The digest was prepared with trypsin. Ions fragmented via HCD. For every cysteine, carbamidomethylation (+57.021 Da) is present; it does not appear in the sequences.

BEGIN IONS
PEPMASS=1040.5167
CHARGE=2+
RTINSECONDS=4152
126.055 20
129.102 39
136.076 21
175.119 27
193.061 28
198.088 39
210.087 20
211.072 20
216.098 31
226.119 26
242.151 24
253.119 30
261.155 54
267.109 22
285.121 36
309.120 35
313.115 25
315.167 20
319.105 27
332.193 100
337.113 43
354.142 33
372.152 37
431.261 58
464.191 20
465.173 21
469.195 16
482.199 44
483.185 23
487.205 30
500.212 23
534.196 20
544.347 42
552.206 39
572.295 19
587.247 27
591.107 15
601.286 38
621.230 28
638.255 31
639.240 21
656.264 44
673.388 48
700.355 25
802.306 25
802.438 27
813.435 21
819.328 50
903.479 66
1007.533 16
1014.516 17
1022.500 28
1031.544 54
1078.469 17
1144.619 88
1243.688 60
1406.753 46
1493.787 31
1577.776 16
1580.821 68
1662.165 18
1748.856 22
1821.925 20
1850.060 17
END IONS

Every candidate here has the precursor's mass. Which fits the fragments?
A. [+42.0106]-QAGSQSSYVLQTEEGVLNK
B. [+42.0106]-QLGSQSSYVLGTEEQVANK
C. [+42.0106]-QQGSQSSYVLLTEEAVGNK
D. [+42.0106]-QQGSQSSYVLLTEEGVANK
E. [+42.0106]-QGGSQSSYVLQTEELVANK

E. The matched b and y ions number 1 for A, 4 for B, 1 for C, 4 for D and 18 for E.

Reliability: very high, 99%
Assignments:
y1-H2O: 129.10
Imm-Y: 136.08
int SQ-H2O: 198.09
b2-H2O: 210.09
b2-NH3: 211.07
int SQ: 216.10
int LQ: 242.15
y2: 261.16
b3-H2O: 267.11
b3: 285.12
y3-NH3: 315.17
y3: 332.19
b4-H2O: 354.14
b4: 372.15
y4: 431.26
b5-H2O: 482.20
b5-NH3: 483.19
b5: 500.21
y5: 544.35
b6: 587.25
b7-H2O: 656.26
y6: 673.39
y7: 802.44
b8-H2O: 819.33
y8: 903.48
y9-NH3: 1014.52
y9: 1031.54
y10: 1144.62
y11: 1243.69
y12: 1406.75
y13: 1493.79
y14: 1580.82
b16: 1748.86